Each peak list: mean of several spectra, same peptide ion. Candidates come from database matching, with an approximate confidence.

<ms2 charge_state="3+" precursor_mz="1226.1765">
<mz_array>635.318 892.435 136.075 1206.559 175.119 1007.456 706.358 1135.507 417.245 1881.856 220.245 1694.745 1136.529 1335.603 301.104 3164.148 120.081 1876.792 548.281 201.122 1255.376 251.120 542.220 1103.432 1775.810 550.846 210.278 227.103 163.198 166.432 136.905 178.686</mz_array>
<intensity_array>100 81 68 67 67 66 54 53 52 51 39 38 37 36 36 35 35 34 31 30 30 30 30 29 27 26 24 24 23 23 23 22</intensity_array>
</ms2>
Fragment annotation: 175.119 y1 | 417.245 y3 | 548.281 y4 | 635.318 y5 | 706.358 y6 | 892.435 y7 | 1007.456 y8 | 1135.507 y9 | 1206.559 y10 | 1335.603 y11 | 1694.745 y16 | 1876.792 y18-NH3 | 120.081 immonium F | 136.075 immonium Y | 1136.529 y9 M+1
Possible identities:
1. M(+15.99)FSGEYDSADC(+57.02)YLDIQAGSGGTEAQDWASMLER (confidence 0.90)
Molecular formula: C154H226N40O59S3
Theoretical neutral mass: 3675.5076 Da
Residues the ladder does not order: M1-A17, G18-T22, L31-E32

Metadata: The biological material was derived from Escherichia coli. For these spectra the fragmentation method was HCD.